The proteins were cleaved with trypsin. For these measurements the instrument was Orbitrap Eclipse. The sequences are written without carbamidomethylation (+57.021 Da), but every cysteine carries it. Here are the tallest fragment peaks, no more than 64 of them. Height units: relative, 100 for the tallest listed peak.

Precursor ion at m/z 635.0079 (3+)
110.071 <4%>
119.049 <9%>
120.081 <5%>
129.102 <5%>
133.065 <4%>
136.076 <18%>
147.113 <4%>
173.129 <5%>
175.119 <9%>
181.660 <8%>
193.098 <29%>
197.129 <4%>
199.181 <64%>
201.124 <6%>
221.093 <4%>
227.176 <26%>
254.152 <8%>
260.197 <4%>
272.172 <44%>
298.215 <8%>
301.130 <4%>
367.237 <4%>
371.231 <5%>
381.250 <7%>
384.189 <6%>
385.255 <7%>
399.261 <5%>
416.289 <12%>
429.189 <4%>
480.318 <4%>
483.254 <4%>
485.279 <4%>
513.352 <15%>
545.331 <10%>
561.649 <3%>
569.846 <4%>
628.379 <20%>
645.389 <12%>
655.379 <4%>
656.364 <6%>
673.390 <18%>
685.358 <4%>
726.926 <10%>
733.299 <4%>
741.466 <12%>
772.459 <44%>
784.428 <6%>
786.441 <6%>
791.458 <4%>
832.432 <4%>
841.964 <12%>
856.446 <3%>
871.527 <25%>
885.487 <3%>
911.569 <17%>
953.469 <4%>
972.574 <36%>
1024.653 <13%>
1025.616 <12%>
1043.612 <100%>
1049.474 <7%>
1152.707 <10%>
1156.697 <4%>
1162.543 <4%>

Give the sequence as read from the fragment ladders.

Precursor m/z 635.0079, charge 3+, neutral mass 1902.002 Da.

y fragments, read from the C-terminus, starting with one water and one proton (19.018):
y1 175.119: +156.101 = R
y2 272.172: +97.053 = P
y3 385.255: +113.083 = L/I
y4 513.352: +128.097 = K
y5 628.379: +115.027 = D
y6 741.466: +113.087 = L/I
y8 911.569: +170.103 = a gap consistent with A + V, or G + L/I
y9 1024.653: +113.084 = L/I
y10 1152.707: +128.054 = Q
How far from the last y ion to MH+? 750.30 = a gap of unknown composition

The b series goes from the N-terminus, and its starting value is a proton (1.007):
b2 221.093: +220.086 = a gap consistent with G + Y
b ion 1049.474: +828.381 = a gap of unknown composition
b ion 1162.543: +113.069 = L/I

Between the cleavages of b 221.093 and y 1152.707, by the precursor mass: 530.22 = a gap of unknown composition
Between the cleavages of b 1049.474 and y 911.569, by the precursor mass: 57.03 = G

These steps get as far as [220.086 Da][530.22 Da]QLGLLDKLPR, leaving the gaps open. L stands for leucine or isoleucine, which have the same mass.

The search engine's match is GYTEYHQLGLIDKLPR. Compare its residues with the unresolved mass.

220.086 = GY (calculated 220.085)
530.22 = TEYH (calculated 530.213)
The whole peptide comes to 1902.000 Da, against 1902.002 measured.

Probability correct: 99%
Assigned peaks: 110.07 -> imm. H, 136.08 -> imm. Y, 175.12 -> y1, 193.10 -> a2, 221.09 -> b2, 272.17 -> y2, 371.23 -> y6^2, 385.26 -> y3, 429.19 -> int YHQ, 513.35 -> y4, 561.65 -> y14^3, 628.38 -> y5, 645.39 -> y11^2, 726.93 -> y12^2, 733.30 -> b6-H2O, 741.47 -> y6, 841.96 -> y14^2, 856.45 -> b15-NH3^2, 911.57 -> y8, 1024.65 -> y9, 1049.47 -> b9, 1152.71 -> y10, 1162.54 -> b10
Probable co-eluting peptide: LIATVVQEGVLK, charge 2, m/z 635.39; its peaks: 147.11 -> y1, 227.18 -> b2, 260.20 -> y2, 298.22 -> b3, 399.26 -> b4, 416.29 -> y4, 545.33 -> y5, 673.39 -> y6, 772.46 -> y7, 871.53 -> y8, 972.57 -> y9, 1043.61 -> y10, 1156.70 -> y11